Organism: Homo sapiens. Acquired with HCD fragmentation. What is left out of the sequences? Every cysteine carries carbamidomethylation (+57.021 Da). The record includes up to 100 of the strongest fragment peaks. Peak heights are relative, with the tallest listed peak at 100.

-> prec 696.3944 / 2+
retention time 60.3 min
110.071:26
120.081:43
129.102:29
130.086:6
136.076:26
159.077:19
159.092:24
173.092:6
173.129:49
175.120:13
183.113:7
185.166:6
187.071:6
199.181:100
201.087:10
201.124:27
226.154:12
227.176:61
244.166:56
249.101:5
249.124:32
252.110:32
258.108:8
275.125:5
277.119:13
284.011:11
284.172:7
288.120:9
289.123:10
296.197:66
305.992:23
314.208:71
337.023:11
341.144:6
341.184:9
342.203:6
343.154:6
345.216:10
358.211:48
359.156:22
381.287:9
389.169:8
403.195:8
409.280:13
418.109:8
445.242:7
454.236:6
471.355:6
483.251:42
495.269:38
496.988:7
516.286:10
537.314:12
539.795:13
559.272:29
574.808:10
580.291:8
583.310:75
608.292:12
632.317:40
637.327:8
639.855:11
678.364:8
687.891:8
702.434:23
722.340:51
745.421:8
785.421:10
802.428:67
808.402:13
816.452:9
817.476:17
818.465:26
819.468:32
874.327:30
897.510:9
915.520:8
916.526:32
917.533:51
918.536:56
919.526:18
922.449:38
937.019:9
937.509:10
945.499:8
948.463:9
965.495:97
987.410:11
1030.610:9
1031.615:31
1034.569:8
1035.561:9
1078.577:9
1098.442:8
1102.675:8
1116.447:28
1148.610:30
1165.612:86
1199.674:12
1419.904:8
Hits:
* LLSIYGLHHNPK - almost certain, 99%
Modified residues: none
Calculated mass: 1390.7721 Da
Precursor error: +1.5 ppm
Matched intensity: 55%
Observed mass: 1390.774 Da
Order not shown by the fragments: P11-K12
Peak identities:
mz,ion
244.166,y2
358.211,y3
495.269,y4
632.317,y5
745.421,y6
802.428,y7
965.495,y8
483.251,y8++
1078.577,y9
539.795,y9++
1165.612,y10
583.310,y10++
639.855,y11++
227.176,b2
314.208,b3
897.510,b8
1034.569,b9
1148.610,b10
574.808,b10++
129.102,y1-H2O
130.086,y1-NH3
226.154,y2-H2O
341.184,y3-NH3
948.463,y8-NH3
296.197,b3-H2O
409.280,b4-H2O
199.181,a2
687.891,precursor-NH3++
173.129,internal LS-CO
183.113,internal LS-H2O
201.124,internal LS
252.110,internal HN
275.125,internal HH
389.169,internal HHN
110.071,imm. H
136.076,imm. Y